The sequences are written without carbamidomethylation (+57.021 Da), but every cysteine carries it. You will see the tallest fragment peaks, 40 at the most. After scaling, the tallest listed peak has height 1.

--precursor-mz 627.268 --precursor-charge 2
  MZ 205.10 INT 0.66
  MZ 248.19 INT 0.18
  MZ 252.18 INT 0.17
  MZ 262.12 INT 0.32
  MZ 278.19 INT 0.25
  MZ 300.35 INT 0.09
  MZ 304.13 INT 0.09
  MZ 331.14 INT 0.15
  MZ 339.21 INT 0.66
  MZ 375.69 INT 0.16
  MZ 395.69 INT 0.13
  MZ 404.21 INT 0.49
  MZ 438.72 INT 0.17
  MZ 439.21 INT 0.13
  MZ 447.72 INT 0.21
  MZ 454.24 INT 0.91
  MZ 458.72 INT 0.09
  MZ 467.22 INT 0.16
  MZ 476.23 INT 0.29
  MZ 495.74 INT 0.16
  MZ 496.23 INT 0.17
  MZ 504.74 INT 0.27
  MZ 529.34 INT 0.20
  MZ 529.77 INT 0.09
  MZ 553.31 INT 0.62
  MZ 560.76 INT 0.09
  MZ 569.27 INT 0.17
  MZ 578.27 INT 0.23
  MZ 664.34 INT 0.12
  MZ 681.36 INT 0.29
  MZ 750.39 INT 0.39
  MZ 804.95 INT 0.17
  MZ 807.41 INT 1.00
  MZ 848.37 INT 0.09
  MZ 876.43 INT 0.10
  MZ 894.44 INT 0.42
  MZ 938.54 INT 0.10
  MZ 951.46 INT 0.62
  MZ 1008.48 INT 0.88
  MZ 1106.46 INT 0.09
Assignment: FGGSGS[+79.9663]QVDSAR[+6.0201] (99%)
Mods: phosphorylation on S6 and a heavy SILAC label on R12 | Formula: C41[13C]6H75N16O22P | Theoretical neutral mass: 1252.5181 Da | Explained intensity: 77% | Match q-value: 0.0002 | Protein: 26S proteasome non-ATPase regulatory subunit 2 (PSMD2, Q13200) | Residues: 358-369 | Species: Homo sapiens | Measured neutral mass: 1252.521 Da | Order taken from the database: S4-S6, A11-R12
Peak labels: 252.18 [y2], 339.21 [y3], 454.24 [y4], 553.31 [y5], 681.36 [y6], 1106.46 [y11], 205.10 [b2], 262.12 [b3], 664.34 [y6-NH3], 750.39 [y7-H3PO4], 375.69 [y7-H3PO4^2], 807.41 [y8-H3PO4], 404.21 [y8-H3PO4^2], 894.44 [y9-H3PO4], 447.72 [y9-H3PO4^2], 951.46 [y10-H3PO4], 476.23 [y10-H3PO4^2], 1008.48 [y11-H3PO4], 504.74 [y11-H3PO4^2], 331.14 [b4-H2O], 578.27 [precursor-H3PO4^2]

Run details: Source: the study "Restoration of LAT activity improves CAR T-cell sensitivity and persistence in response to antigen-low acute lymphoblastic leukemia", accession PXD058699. The sample was sourced from Homo sapiens. Conditions of this sample: strain: Jurkat (CD22BBz CAR clone) co-incubated with NALM6; material: cells; time: 15 min co-incubation; extract: phosphopeptides (TiO2 and Fe-NTA enrichment); fraction: high pH fraction 6. Proteins were cut into peptides with trypsin. Tandem mass spectra were obtained on Q Exactive HF-X by means of HCD fragmentation.